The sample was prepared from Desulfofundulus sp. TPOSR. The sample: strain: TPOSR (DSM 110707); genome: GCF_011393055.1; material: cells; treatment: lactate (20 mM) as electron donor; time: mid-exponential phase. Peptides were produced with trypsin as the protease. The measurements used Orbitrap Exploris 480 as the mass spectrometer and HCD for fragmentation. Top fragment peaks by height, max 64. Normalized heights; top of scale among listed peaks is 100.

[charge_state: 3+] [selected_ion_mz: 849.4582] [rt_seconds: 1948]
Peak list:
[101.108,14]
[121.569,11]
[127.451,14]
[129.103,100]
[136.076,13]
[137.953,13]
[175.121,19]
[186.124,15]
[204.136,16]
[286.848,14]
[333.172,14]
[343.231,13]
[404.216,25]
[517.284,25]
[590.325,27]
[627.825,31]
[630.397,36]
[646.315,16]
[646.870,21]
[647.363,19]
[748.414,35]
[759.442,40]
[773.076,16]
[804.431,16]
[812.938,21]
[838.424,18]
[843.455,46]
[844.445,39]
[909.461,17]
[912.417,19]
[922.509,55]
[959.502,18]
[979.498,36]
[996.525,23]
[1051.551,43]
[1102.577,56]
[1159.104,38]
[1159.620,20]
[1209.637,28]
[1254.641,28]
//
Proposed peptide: KTLPDGREIEDLKEYEGLITAR
Match probability: 99%
PTMs: none
Molecular formula: C111H184N30O38
Theoretical neutral mass: 2545.3388 Da
Backbone bonds with an ion: 11 of 21
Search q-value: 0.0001
Neutral mass: 2545.353 Da
Peak labels:
101.11: a1
136.08: imm Y
175.12: y1
343.23: b3
590.33: y10²⁺
627.83: b11²⁺
630.40: y6
646.87: y11²⁺
748.41: b13²⁺
759.44: y7
773.08: y20³⁺
804.43: b14-NH3²⁺
812.94: b14²⁺
843.46: prec-H2O³⁺
922.51: y8
959.50: y16-NH3²⁺
996.53: y17²⁺
1051.55: y9
1102.58: y19²⁺
1159.10: y20²⁺
1209.64: y21²⁺
1254.64: b11